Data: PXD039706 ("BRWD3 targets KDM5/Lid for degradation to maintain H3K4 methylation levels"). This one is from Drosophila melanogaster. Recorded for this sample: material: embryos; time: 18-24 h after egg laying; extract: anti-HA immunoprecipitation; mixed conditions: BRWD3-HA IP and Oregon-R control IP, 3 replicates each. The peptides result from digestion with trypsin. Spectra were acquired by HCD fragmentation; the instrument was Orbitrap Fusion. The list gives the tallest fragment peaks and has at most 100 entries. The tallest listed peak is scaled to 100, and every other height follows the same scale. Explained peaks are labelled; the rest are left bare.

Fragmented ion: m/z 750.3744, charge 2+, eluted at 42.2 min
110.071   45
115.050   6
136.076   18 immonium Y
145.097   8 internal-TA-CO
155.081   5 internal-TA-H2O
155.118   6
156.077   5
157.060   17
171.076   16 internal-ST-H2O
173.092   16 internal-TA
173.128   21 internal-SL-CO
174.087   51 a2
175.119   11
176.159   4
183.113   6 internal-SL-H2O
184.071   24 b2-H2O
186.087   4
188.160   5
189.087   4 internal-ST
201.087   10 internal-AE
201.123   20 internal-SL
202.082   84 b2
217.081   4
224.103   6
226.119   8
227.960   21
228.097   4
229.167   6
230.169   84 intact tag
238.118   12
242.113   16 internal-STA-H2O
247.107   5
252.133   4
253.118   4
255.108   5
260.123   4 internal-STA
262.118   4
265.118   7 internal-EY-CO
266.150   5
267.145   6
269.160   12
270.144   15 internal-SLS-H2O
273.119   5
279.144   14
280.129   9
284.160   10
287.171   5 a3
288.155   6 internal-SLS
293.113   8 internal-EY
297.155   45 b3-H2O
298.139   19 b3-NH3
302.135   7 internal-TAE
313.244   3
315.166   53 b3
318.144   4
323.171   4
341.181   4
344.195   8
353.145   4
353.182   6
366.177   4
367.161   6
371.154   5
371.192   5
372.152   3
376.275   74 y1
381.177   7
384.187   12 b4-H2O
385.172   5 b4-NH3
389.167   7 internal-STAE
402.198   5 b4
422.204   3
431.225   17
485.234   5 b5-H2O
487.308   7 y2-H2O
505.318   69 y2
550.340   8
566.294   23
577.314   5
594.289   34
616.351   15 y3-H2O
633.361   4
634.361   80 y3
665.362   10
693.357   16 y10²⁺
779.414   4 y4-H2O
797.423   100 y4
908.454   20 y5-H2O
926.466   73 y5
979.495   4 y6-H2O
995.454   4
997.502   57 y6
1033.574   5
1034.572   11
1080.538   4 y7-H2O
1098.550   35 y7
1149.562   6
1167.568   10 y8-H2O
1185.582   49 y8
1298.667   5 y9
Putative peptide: NSLSTAEYEEK(tmt), 0.99
Modified residues: a TMT 6/10/11-plex tag on K11
Molecular formula: C61[13C]4H103N14[15N]O25
Theoretical neutral mass: 1498.7354 Da
Mass error: -0.8 ppm
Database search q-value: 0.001
Protein match: Tiggrin (Tig, Q9VMD9)
Taxon: Drosophila melanogaster
Stretches of unproven order: none